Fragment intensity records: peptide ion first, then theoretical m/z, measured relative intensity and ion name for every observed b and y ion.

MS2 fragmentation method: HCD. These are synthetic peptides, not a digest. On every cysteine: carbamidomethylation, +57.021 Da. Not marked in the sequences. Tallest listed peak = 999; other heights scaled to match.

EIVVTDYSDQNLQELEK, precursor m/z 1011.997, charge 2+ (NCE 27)
mz: 147.113; ab: 100; id: y1
mz: 243.134; ab: 819; id: b2
mz: 276.155; ab: 160; id: y2
mz: 342.202; ab: 999; id: b3
mz: 389.239; ab: 200; id: y3
mz: 441.271; ab: 250; id: b4
mz: 518.282; ab: 230; id: y4
mz: 542.318; ab: 90; id: b5
mz: 646.341; ab: 250; id: y5
mz: 657.345; ab: 80; id: b6
mz: 683.828; ab: 40; id: y11^2
mz: 759.425; ab: 120; id: y6
mz: 791.865; ab: 50; id: y13^2
mz: 820.409; ab: 50; id: b7
mz: 841.399; ab: 80; id: y14^2
mz: 873.468; ab: 160; id: y7
mz: 890.934; ab: 30; id: y15^2
mz: 907.441; ab: 20; id: b8
mz: 1001.526; ab: 150; id: y8
mz: 1022.468; ab: 10; id: b9
mz: 1116.553; ab: 230; id: y9
mz: 1203.585; ab: 549; id: y10
mz: 1264.569; ab: 20; id: b11
mz: 1366.649; ab: 340; id: y11
mz: 1377.653; ab: 30; id: b12
mz: 1481.675; ab: 370; id: y12
mz: 1582.723; ab: 649; id: y13
mz: 1634.754; ab: 20; id: b14
mz: 1681.792; ab: 240; id: y14
mz: 1780.860; ab: 40; id: y15

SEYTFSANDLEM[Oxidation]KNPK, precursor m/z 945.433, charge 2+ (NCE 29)
mz: 147.113; ab: 61; id: y1
mz: 217.082; ab: 696; id: b2
mz: 244.166; ab: 726; id: y2
mz: 358.208; ab: 363; id: y3
mz: 380.145; ab: 530; id: b3
mz: 481.193; ab: 484; id: b4
mz: 486.303; ab: 151; id: y4
mz: 588.290; ab: 121; id: y10^2
mz: 628.261; ab: 91; id: b5
mz: 631.806; ab: 227; id: y11^2
mz: 633.339; ab: 212; id: y5
mz: 705.340; ab: 469; id: y12^2
mz: 715.293; ab: 61; id: b6
mz: 755.864; ab: 575; id: y13^2
mz: 762.381; ab: 182; id: y6
mz: 786.330; ab: 45; id: b7
mz: 837.396; ab: 696; id: y14^2
mz: 875.466; ab: 288; id: y7
mz: 900.373; ab: 30; id: b8
mz: 901.917; ab: 45; id: y15^2
mz: 990.492; ab: 227; id: y8
mz: 1015.400; ab: 76; id: b9
mz: 1104.535; ab: 500; id: y9
mz: 1128.484; ab: 30; id: b10
mz: 1175.573; ab: 515; id: y10
mz: 1257.527; ab: 45; id: b11
mz: 1262.604; ab: 999; id: y11
mz: 1409.673; ab: 500; id: y12
mz: 1510.721; ab: 257; id: y13
mz: 1532.657; ab: 45; id: b13
mz: 1646.700; ab: 151; id: b14
mz: 1673.784; ab: 61; id: y14

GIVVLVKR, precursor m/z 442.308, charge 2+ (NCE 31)
mz: 171.113; ab: 430; id: b2
mz: 175.119; ab: 210; id: y1
mz: 258.187; ab: 100; id: y4^2
mz: 270.181; ab: 420; id: b3
mz: 303.214; ab: 70; id: y2
mz: 307.721; ab: 240; id: y5^2
mz: 357.255; ab: 390; id: y6^2
mz: 369.250; ab: 80; id: b4
mz: 402.282; ab: 330; id: y3
mz: 413.797; ab: 20; id: y7^2
mz: 482.334; ab: 20; id: b5
mz: 515.366; ab: 929; id: y4
mz: 614.435; ab: 999; id: y5
mz: 713.503; ab: 779; id: y6

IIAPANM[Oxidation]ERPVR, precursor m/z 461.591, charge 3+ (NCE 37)
mz: 175.119; ab: 809; id: y1
mz: 227.175; ab: 999; id: b2
mz: 264.174; ab: 95; id: y4^2
mz: 298.213; ab: 48; id: b3
mz: 328.696; ab: 95; id: y5^2
mz: 371.240; ab: 523; id: y3
mz: 459.235; ab: 143; id: y7^2
mz: 494.753; ab: 476; id: y8^2
mz: 527.341; ab: 190; id: y4
mz: 543.280; ab: 761; id: y9^2
mz: 578.798; ab: 714; id: y10^2
mz: 635.340; ab: 143; id: y11^2

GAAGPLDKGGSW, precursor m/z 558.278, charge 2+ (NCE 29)
mz: 129.066; ab: 200; id: b2
mz: 200.103; ab: 170; id: b3
mz: 205.097; ab: 220; id: y1
mz: 257.124; ab: 170; id: b4
mz: 292.129; ab: 90; id: y2
mz: 354.177; ab: 20; id: b5
mz: 381.693; ab: 10; id: y7^2
mz: 430.219; ab: 999; id: y8^2
mz: 458.730; ab: 340; id: y9^2
mz: 467.261; ab: 30; id: b6
mz: 494.248; ab: 90; id: y10^2
mz: 529.767; ab: 20; id: y11^2
mz: 534.267; ab: 100; id: y5
mz: 649.294; ab: 380; id: y6
mz: 762.378; ab: 230; id: y7
mz: 824.426; ab: 60; id: b10
mz: 859.431; ab: 679; id: y8
mz: 911.458; ab: 120; id: b11
mz: 916.452; ab: 460; id: y9
mz: 987.489; ab: 120; id: y10

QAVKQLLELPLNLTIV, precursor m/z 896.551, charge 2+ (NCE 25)
mz: 200.103; ab: 71; id: b2
mz: 231.170; ab: 153; id: y2
mz: 299.171; ab: 143; id: b3
mz: 332.218; ab: 92; id: y3
mz: 427.266; ab: 41; id: b4
mz: 445.302; ab: 41; id: y4
mz: 455.771; ab: 31; id: b8^2
mz: 512.313; ab: 112; id: b9^2
mz: 555.325; ab: 51; id: b5
mz: 559.345; ab: 31; id: y5
mz: 560.840; ab: 133; id: b10^2
mz: 617.382; ab: 173; id: b11^2
mz: 668.409; ab: 153; id: b6
mz: 674.403; ab: 418; id: b12^2
mz: 730.945; ab: 724; id: b13^2
mz: 747.469; ab: 71; id: y13^2
mz: 769.482; ab: 510; id: y7
mz: 781.493; ab: 560; id: b7
mz: 838.011; ab: 71; id: b15^2
mz: 882.566; ab: 224; id: y8
mz: 910.536; ab: 367; id: b8
mz: 1011.608; ab: 20; id: y9
mz: 1023.620; ab: 999; id: b9
mz: 1120.672; ab: 20; id: b10
mz: 1233.757; ab: 122; id: b11
mz: 1347.799; ab: 61; id: b12
mz: 1460.884; ab: 82; id: b13

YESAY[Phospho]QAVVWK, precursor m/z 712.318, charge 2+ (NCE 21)
mz: 147.113; ab: 120; id: y1
mz: 293.113; ab: 689; id: b2
mz: 333.192; ab: 330; id: y2
mz: 380.145; ab: 150; id: b3
mz: 432.261; ab: 330; id: y3
mz: 451.182; ab: 30; id: b4
mz: 522.749; ab: 10; id: y8^2
mz: 531.329; ab: 70; id: y4
mz: 566.265; ab: 799; id: y9^2
mz: 602.366; ab: 60; id: y5
mz: 630.787; ab: 120; id: y10^2
mz: 694.212; ab: 50; id: b5
mz: 730.425; ab: 110; id: y6
mz: 822.271; ab: 30; id: b6
mz: 893.308; ab: 50; id: b7
mz: 973.454; ab: 210; id: y7
mz: 992.376; ab: 190; id: b8
mz: 1044.491; ab: 190; id: y8
mz: 1091.444; ab: 170; id: b9
mz: 1131.523; ab: 999; id: y9
mz: 1260.566; ab: 30; id: y10
mz: 1277.524; ab: 60; id: b10

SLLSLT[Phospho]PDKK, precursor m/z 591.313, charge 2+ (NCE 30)
mz: 147.113; ab: 160; id: y1
mz: 201.123; ab: 999; id: b2
mz: 275.208; ab: 260; id: y2
mz: 314.207; ab: 250; id: b3
mz: 401.239; ab: 90; id: b4
mz: 434.712; ab: 80; id: y7^2
mz: 487.287; ab: 460; id: y4
mz: 491.254; ab: 440; id: y8^2
mz: 547.797; ab: 70; id: y9^2
mz: 668.302; ab: 110; id: y5
mz: 781.386; ab: 170; id: y6
mz: 868.418; ab: 779; id: y7
mz: 981.502; ab: 629; id: y8